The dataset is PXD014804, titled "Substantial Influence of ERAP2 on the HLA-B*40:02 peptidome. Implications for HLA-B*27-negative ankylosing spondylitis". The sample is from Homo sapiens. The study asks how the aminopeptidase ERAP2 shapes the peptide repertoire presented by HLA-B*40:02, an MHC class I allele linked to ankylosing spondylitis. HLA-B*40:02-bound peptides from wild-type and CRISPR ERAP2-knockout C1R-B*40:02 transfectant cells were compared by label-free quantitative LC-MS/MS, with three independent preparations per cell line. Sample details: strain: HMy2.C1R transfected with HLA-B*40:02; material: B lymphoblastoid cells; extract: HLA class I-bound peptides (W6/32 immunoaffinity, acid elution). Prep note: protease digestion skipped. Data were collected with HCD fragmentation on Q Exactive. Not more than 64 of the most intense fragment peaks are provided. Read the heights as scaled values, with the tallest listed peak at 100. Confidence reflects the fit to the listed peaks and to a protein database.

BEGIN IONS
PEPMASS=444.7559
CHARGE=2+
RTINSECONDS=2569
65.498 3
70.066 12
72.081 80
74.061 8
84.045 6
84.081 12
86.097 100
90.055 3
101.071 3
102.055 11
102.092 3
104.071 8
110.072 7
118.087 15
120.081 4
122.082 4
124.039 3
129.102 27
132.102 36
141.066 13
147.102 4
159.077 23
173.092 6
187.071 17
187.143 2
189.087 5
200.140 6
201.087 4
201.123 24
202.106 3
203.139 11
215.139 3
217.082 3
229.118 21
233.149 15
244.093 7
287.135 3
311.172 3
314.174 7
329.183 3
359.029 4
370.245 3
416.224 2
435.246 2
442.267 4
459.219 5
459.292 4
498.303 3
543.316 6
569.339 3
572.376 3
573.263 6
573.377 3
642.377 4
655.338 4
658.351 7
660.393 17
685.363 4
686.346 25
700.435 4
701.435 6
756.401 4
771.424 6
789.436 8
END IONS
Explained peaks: 118.087 y1; 660.393 y6; 789.436 y7; 229.118 b2; 642.377 b6; 771.424 b7; 201.123 a2; 173.092 internal-EA-CO; 187.143 internal-IT-CO; 200.140 internal-AK; 201.087 internal-EA; 215.139 internal-IT; 311.172 internal-EAK-H2O; 329.183 internal-EAK; 442.267 internal-EAKI; 72.081 imm. V; 74.061 imm. T; 84.045 imm. E-H2O; 84.081 imm. K-NH3; 86.097 imm. L/I; 102.055 imm. E
Proposed sequence: VEAKITEV
How sure: 0.65
Not ruled out: TLNLTEVV (0.25)
The evidence is split between these peptides.
Neutral mass: 887.497 Da